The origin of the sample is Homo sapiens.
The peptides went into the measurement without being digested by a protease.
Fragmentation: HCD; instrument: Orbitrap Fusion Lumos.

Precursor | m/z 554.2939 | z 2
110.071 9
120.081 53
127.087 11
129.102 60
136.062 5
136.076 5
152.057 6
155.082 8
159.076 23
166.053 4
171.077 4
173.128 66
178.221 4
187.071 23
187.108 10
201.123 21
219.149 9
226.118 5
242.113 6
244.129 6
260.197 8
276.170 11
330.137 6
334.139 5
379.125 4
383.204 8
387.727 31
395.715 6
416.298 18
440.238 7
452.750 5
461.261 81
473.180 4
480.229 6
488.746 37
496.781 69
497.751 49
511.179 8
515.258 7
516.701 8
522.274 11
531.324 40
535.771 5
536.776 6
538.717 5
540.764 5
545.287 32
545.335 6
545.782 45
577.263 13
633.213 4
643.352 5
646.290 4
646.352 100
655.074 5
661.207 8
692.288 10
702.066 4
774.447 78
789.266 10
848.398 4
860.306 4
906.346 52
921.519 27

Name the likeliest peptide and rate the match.
DAFKDDRKI
Confidence in the match: 99%

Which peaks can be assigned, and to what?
[(120.081, "F immonium"), (159.076, "a2"), (187.071, "b2"), (244.129, "int. KD"), (260.197, "y2"), (276.170, "int. FK"), (334.139, "b3"), (387.727, "y6^2"), (416.298, "y3"), (452.750, "y7-NH3^2"), (461.261, "y7^2"), (480.229, "b8-NH3^2"), (488.746, "b8^2"), (496.781, "y8^2"), (515.258, "int. KDDR"), (531.324, "y4"), (545.287, "precursor-H2O^2"), (545.782, "precursor-NH3^2"), (577.263, "b5"), (646.352, "y5"), (692.288, "b6"), (774.447, "y6"), (848.398, "b7"), (921.519, "y7")]

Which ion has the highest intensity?
m/z: 646.352 | Ion: y5 | Description: the last 5 residues (DDRKI), charge 1+

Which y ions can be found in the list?
y2, y3, y4, y5, y6, y7 and y8.